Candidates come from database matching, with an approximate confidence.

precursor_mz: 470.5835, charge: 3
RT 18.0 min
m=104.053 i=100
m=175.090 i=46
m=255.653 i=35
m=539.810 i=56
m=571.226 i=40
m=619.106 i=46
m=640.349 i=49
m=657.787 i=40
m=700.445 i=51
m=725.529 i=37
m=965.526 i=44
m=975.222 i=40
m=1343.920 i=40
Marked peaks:
- y8, 965.526
- y9(2+) +I, 539.810
- a2, 175.090
- M immonium, 104.053
Leading candidate: MAEIVEKEGYLK
Confidence in the match: 60%

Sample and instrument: Biological source: Eubacterium maltosivorans. Conditions of this sample: material: cells; medium: basal medium with 2.5 g/L peptone and 2.5 g/L yeast extract; treatment: carnitine; dose: 20 mM; time: late exponential phase. Enzymatic digestion was performed using trypsin. The instrument was Orbitrap Exploris 480, and the fragmentation method was HCD.